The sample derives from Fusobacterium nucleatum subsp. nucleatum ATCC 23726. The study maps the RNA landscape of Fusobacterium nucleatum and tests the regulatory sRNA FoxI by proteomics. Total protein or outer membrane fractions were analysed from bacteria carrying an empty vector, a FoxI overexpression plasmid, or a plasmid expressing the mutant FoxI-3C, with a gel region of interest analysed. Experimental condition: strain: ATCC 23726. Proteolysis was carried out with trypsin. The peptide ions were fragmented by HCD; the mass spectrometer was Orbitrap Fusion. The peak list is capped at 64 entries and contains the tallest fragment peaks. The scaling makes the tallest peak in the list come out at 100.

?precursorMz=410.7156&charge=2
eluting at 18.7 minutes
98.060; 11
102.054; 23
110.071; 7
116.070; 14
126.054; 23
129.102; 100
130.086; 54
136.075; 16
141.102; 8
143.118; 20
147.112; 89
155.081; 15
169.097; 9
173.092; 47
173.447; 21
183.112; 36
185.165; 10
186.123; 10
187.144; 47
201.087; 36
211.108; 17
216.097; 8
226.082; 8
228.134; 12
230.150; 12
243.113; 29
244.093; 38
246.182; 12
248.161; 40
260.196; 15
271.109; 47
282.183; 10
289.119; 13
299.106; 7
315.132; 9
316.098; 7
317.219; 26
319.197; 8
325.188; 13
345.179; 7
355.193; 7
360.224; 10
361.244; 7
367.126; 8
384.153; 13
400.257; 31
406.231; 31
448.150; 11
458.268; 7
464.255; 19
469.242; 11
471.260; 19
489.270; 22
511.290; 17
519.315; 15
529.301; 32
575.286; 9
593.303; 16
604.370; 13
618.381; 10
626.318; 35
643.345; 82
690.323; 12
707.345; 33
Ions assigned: imm. E = 102.054, y1-H2O = 129.102, y1-NH3 = 130.086, y1 = 147.112, b2-NH3 = 211.108, b2 = 228.134, y2 = 260.196, y3 = 317.219, y4-CH4SO = 400.257, int NEM(ox)G = 448.150, y4 = 464.255, y5-CH4SO = 529.301, y5-H2O = 575.286, y5 = 593.303, y6-CH4SO = 643.345, y6-NH3 = 690.323, y6 = 707.345
Proposed peptide: LNEM(ox)GIK
ID confidence: confident, 99%
Modified residues: oxidation on M4 | Precursor mass error: +0.7 ppm | Intensity explained: 41% | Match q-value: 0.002 | Protein: ADP-L-glycero-D-manno-heptose-6-epimerase (hldD, Q8RIA5) | Position in protein: 19-25 | Neutral mass: 819.417 Da